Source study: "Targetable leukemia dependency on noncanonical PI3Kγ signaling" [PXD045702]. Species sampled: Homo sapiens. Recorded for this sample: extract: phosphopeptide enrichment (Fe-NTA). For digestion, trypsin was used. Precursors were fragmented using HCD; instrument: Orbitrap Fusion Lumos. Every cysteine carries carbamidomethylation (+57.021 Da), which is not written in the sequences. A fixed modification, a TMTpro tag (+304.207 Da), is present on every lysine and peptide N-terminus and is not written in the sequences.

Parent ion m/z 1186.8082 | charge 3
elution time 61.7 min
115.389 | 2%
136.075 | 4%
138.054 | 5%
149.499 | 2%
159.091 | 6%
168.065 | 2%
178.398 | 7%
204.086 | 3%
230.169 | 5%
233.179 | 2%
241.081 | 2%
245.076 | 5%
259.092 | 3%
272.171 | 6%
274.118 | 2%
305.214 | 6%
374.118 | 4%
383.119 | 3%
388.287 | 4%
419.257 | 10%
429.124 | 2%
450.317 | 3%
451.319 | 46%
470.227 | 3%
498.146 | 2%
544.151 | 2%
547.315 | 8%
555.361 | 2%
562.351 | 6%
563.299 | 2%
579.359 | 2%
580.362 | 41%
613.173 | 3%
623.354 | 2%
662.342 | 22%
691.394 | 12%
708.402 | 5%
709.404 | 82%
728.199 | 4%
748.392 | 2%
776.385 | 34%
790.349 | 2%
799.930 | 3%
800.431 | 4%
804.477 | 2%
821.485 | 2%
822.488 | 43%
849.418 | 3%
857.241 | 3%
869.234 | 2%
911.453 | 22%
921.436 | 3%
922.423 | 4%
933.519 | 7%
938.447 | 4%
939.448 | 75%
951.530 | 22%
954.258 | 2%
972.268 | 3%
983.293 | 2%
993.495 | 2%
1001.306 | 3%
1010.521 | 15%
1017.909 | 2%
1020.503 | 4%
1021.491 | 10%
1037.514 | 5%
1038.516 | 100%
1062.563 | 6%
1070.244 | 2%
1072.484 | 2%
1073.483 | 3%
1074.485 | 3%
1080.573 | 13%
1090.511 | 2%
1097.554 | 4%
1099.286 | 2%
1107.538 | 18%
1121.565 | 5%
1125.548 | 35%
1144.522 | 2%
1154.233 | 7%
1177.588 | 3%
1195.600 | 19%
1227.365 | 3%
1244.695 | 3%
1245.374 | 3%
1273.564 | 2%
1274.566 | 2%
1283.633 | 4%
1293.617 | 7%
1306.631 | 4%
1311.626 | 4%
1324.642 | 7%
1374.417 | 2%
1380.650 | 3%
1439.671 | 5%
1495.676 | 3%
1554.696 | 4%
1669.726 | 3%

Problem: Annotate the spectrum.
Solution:
immonium Y: 136.075
immonium W: 159.091
int. EE-H2O: 241.081
int. ED: 245.076
int. EE: 259.092
int. SW: 274.118
intact tag: 305.214
int. EDE: 374.118
b1: 419.257
y1: 451.319
b2: 547.315
y2-H2O: 562.351
y2: 580.362
b3: 662.342
y3-H2O: 691.394
y3: 709.404
a4: 748.392
b4: 776.385
y4-H2O: 804.477
y4: 822.488
a5: 911.453
b5-H2O: 921.436
b5-NH3: 922.423
y5-H2O: 933.519
b5: 939.448
y5: 951.530
a6: 1010.521
b6-H2O: 1020.503
b6-NH3: 1021.491
b6: 1038.516
y6-H2O: 1062.563
y6: 1080.573
a7: 1097.554
b7-H2O: 1107.538
b7: 1125.548
y7-H2O: 1177.588
y7: 1195.600
a8: 1283.633
b8-H2O: 1293.617
y8-H2O: 1306.631
b8: 1311.626
y8: 1324.642
b9-H3PO4: 1380.650
y9: 1439.671
b10-H3PO4: 1495.676
y10: 1554.696
y11: 1669.726

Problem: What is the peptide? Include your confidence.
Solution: NQDNYVSWS[+79.9663]DS[+79.9663]EDDDEDEEIEEK
Certainty: 0.98
Other possibilities: none

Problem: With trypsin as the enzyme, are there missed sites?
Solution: Missed sites: 0.

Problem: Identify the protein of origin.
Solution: Endoribonuclease Dicer (DICER1, Q9UPY3), residues 405 to 427.

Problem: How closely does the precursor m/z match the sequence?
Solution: The m/z calculates to 1186.8091, so the error is -0.7 ppm.

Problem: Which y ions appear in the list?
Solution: y1, y2, y3, y4, y5, y6, y7, y8, y9, y10 and y11.